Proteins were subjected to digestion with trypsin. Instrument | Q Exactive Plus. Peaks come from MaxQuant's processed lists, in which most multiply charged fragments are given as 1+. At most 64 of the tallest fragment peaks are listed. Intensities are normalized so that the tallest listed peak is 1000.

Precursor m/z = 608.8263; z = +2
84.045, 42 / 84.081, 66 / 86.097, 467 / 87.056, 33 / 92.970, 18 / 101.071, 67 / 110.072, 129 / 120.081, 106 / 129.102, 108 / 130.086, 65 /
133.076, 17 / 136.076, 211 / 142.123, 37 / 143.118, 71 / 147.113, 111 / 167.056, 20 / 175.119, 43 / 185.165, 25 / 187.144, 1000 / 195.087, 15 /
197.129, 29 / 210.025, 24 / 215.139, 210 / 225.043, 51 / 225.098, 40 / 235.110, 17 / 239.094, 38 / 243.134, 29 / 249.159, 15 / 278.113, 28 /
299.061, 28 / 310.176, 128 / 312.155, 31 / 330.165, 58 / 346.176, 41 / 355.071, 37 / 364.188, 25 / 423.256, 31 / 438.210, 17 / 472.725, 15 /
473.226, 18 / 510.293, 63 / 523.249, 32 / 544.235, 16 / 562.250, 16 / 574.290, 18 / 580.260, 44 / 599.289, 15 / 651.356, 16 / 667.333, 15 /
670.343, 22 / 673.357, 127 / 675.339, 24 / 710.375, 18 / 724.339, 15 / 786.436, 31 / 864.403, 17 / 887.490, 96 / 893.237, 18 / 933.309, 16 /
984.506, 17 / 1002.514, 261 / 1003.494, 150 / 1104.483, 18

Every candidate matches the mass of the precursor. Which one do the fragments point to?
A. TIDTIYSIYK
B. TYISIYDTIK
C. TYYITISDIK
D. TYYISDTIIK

Candidate A. The number of matched b and y ions is 10 for A, 1 for B, 1 for C and 1 for D.

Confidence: 99%
Peak annotations:
- y1, 147.113
- y2, 310.176
- y3, 423.256
- y4, 510.293
- y5, 673.357
- y6, 786.436
- y7, 887.490
- y8, 1002.514
- b2, 215.139
- b3, 330.165
- y1-H2O, 129.102
- y1-NH3, 130.086
- y8-H2O, 984.506
- b2-H2O, 197.129
- b3-H2O, 312.155
- a2, 187.144
- internal-IYS-H2O, 346.176
- internal-IYS, 364.188
- immonium K-NH3, 84.081
- immonium L/I, 86.097
- immonium Y, 136.076